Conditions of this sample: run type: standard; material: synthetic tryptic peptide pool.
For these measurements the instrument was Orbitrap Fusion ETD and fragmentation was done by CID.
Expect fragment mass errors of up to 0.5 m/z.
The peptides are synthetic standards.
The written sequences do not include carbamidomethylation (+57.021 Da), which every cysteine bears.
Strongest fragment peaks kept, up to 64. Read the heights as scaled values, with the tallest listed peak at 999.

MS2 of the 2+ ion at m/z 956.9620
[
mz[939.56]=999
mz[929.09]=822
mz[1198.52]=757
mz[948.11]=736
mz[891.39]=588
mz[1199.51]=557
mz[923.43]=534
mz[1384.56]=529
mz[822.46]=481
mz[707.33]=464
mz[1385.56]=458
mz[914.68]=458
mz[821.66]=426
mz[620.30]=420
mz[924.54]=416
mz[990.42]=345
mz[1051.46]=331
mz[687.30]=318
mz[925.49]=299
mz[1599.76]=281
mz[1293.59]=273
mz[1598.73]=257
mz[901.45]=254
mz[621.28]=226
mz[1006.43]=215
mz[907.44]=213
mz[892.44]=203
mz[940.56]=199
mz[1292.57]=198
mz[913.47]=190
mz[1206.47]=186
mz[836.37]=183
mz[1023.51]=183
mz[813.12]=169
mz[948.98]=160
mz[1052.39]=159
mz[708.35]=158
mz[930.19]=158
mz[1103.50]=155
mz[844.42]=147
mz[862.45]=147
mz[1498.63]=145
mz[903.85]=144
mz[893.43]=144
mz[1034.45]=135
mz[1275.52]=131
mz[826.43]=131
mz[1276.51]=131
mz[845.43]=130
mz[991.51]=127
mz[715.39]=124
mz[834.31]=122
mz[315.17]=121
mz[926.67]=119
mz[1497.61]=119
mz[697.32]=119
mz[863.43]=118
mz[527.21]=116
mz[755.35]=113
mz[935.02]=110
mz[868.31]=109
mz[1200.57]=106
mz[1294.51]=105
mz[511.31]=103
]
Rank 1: WQTLWFQSESPFTQK - 99%
Formula: C91H125N21O25; Bond coverage: 9 of 14
Peak labels:
| m/z | ion |
|---|---|
| 1198.52 | y10 |
| 948.11 | parent-H2O++ |
| 1199.51 | y10 13C |
| 923.43 | y8 |
| 1384.56 | y11 |
| 707.33 | y6 |
| 1385.56 | y11 13C |
| 620.30 | y5 |
| 990.42 | b7 |
| 1051.46 | y9 |
| 687.30 | a5 |
| 1599.76 | y13 13C |
| 1293.59 | b10 |
| 1598.73 | y13 |
| 621.28 | y5 13C |
| 1206.47 | b9 |
| 836.37 | y7 |
| 1052.39 | y9 13C |
| 708.35 | y6 13C |
| 844.42 | b6-H2O |
| 862.45 | b6 |
| 1034.45 | y9-NH3 |
| 1275.52 | b10-H2O |
| 991.51 | b7 13C |
| 715.39 | b5 |
| 834.31 | a6 |
| 315.17 | b2 |
| 1497.61 | y12 |
| 697.32 | b5-H2O |
| 1294.51 | b10 13C |
| 511.31 | b4-H2O |